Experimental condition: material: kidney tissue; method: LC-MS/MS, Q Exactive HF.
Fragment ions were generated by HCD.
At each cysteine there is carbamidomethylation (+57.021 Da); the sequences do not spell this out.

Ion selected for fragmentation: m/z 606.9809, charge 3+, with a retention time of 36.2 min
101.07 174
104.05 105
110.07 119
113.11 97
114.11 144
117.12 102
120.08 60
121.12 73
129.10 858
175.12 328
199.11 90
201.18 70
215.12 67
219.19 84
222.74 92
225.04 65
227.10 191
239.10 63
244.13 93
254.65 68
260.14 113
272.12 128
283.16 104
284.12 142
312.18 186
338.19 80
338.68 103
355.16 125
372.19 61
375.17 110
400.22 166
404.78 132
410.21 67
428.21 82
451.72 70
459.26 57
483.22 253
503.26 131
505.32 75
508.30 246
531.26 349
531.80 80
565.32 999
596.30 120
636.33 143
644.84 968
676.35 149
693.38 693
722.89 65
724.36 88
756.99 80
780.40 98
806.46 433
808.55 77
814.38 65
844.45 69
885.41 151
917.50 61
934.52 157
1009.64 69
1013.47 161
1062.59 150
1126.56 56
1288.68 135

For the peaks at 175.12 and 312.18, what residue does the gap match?
Peak-to-peak difference 137.06; matches histidine (H), residue mass 137.06.

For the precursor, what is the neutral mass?
Evaluating 3 × (m/z − 1.00728) gives 1817.921 Da.

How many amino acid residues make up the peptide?
17 amino acid residues.

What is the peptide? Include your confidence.
MKDGVPEGAQLQGPVHR (0.99)

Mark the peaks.
y1 (175.12) | y2 (312.18) | y4 (508.30) | y4++ (254.65) | y5 (565.32) | y5++ (283.16) | y6 (693.38) | y7 (806.46) | y8 (934.52) | y10 (1062.59) | y10++ (531.80) | y12 (1288.68) | y12++ (644.84) | y14++ (722.89) | y15++ (780.40) | y16++ (844.45) | b2 (260.14) | b3 (375.17) | b5 (531.26) | b8 (814.38) | b9 (885.41) | b10 (1013.47) | b11 (1126.56) | y6-NH3 (676.35) | y6-NH3++ (338.68) | y8-NH3 (917.50) | y8-NH3++ (459.26) | y12-NH3++ (636.33) | a5 (503.26) | int. PE-CO (199.11) | int. PE (227.10) | int. KD (244.13) | int. DGV (272.12) | int. PEG (284.12) | int. PEGA (355.16) | int. KDGV (400.22) | int. PEGAQ (483.22) | int. PEGAQL (596.30) | imm(Q) (101.07) | imm(M) (104.05) | imm(H) (110.07)

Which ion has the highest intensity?
The ion at m/z 565.32 is y5, corresponding to the last 5 residues (GPVHR), charge 1+.

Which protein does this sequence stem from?
Y-box-binding protein 3 (YBX3, P16989), residues 267 to 283.